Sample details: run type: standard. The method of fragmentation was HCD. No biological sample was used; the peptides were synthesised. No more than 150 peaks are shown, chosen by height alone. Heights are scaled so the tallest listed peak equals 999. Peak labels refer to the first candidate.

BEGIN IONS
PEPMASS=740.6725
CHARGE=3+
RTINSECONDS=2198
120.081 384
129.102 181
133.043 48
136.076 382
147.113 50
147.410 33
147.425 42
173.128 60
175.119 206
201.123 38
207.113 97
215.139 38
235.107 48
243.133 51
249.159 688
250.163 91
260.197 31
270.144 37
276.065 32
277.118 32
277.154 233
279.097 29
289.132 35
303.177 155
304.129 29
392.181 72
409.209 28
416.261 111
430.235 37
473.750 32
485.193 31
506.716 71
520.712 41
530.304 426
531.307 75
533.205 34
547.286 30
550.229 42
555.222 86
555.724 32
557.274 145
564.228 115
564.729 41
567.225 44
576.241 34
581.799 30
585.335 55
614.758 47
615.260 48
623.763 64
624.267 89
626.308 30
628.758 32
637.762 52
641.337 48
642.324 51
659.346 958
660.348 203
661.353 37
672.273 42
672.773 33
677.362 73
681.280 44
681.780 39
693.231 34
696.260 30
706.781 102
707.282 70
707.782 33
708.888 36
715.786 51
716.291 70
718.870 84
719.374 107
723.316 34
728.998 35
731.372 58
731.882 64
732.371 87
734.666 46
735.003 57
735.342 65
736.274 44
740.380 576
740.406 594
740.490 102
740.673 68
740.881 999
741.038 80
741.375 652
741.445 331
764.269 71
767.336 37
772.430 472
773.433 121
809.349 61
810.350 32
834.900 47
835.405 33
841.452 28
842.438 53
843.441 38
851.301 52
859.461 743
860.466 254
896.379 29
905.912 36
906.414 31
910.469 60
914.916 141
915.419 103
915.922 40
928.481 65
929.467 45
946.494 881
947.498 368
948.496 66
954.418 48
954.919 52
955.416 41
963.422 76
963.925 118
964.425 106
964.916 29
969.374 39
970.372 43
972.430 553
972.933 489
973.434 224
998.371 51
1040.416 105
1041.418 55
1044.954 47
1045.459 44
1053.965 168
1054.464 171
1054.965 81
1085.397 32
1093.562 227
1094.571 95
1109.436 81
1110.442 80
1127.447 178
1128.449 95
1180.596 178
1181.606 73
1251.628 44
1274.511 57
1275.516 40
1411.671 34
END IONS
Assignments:
  659.346 y5
  946.494 y8
  859.461 y7
  249.159 a2
  972.430 y16++
  972.933 y16++ isotope
  772.430 y6
  530.304 y4
  120.081 Imm-F
  136.076 Imm-Y
  947.498 y8 isotope
  860.466 y7 isotope
  277.154 b2
  1093.562 y9
  973.434 y16++ 2nd isotope
  175.119 y1
  660.348 y5 isotope
  1180.596 y10
  1127.447 b9
  1054.464 y17++ isotope
  1053.965 y17++
  303.177 y2
  914.916 y15++
  773.433 y6 isotope
  963.925 y16-NH3++
  564.228 b9++
  416.261 y3
  964.425 y16-NH3++ isotope
  1040.416 b8
  915.419 y15++ isotope
  207.113 SF-CO internal
  1128.449 b9 isotope
  1094.571 y9 isotope
  250.163 a2 isotope
  555.222 b9-H2O++
  1054.965 y17++ 2nd isotope
  1109.436 b9-H2O
  1110.442 b9-H2O isotope
  963.422 y16-H2O++
  531.307 y4 isotope
  1181.606 y10 isotope
  392.181 b3
  716.291 b12-H2O++ isotope
  740.673 prec+++
  948.496 y8 2nd isotope
  735.342 prec-H2O+++ 2nd isotope
  928.481 y8-H2O
  809.349 b6
  173.128 SL-CO internal
  735.003 prec-H2O+++ isotope
  1274.511 b10
  1041.418 b8 isotope
  842.438 y7-NH3
  637.762 b10++
  642.324 y5-NH3
  243.133 LE internal
  715.786 b12-H2O++
  641.337 y5-H2O
  133.043 Imm-C(cam)
  235.107 SF internal
  1044.954 y17-H2O++
  834.900 y14++
  734.666 prec-H2O+++
  929.467 y8-NH3
  681.280 b11++
  1045.459 y17-H2O++ isotope
  567.225 YDC(+57.02)K internal
  1251.628 y11
  970.372 b7 isotope
  672.273 b11-H2O++
  520.712 b8++
  564.729 b9++ isotope
  1275.516 b10 isotope
  915.922 y15++ 2nd isotope
  681.780 b11++ isotope
  969.374 b7
  843.441 y7-NH3 isotope
  215.139 LE-CO internal
  201.123 SL internal
  661.353 y5 2nd isotope
  430.235 y7++
  905.912 y15-H2O++
  289.132 C(+57.02)K internal
  533.205 DC(+57.02)KE internal
  1411.671 y12
  835.405 y14++ isotope
  672.773 b11-H2O++ isotope
  473.750 y8++
  628.758 b10-H2O++
  276.065 DC(+57.02) internal
  555.724 b9-H2O++ isotope
  810.350 b6 isotope
  906.414 y15-H2O++ isotope
  485.193 b7++
  547.286 y9++
  581.799 y10-H2O++
  279.097 YD internal
  841.452 y7-H2O
Ranked matches:
#1 LYDC(+57.02)KEC(+57.02)ASFSSLENLQR (confidence 99%)
Modified residues: carbamidomethylation on C4 and carbamidomethylation on C7; Elemental formula: C93H146N26O33S2; Monoisotopic mass: 2218.9987 Da; Mass error: -1.4 ppm; Bond coverage: 16 of 17